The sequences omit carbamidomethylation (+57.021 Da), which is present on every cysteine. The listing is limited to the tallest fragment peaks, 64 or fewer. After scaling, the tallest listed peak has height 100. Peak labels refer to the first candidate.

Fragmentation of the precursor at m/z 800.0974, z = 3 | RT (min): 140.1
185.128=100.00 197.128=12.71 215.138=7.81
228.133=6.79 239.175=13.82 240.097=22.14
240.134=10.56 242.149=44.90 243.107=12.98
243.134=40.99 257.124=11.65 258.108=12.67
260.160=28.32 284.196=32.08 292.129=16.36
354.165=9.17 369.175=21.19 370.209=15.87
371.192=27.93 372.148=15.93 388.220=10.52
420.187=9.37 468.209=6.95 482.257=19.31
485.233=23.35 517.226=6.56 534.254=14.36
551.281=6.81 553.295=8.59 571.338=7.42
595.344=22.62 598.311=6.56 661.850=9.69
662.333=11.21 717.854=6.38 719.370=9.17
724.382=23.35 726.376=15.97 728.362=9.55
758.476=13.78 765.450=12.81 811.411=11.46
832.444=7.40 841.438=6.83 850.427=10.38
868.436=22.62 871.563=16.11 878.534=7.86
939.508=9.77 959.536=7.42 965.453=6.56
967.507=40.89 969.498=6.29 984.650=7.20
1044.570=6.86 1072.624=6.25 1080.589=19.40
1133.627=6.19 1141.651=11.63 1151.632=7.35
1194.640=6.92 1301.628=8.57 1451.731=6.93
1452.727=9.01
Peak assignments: b(2) (185.13); internal PAA (240.13); y(2)-H2O (242.15); y(2)-NH3 (243.13); y(2) (260.16); b(3) (284.20); internal PAAE (369.18); y(3)-H2O (370.21); y(3)-NH3 (371.19); y(3) (388.22); internal YQQ (420.19); internal PAAEL (482.26); internal INQE (485.23); y(4)-NH3 (534.25); y(4) (551.28); internal PAAELL (595.34); b(8) (765.45); b(9) (878.53); b(12)-H2O (1133.63); b(12) (1151.63)
Peptide candidates:
- ALVPAAELLESGVINQELYQQL (probable, 90%)
Mods: none
Mass error: -3.7 ppm
Matched intensity: 48%
Bond coverage: 8 of 21
Observed mass: 2397.270 Da
Stretches of unproven order: A1-L2, P4-L8, E10-G12, V13-L18, Q21-L22

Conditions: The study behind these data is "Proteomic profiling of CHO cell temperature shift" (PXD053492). The origin of the sample is Cricetulus griseus. The digesting enzyme was trypsin. Mass spectrometer Orbitrap Eclipse, fragmentation HCD.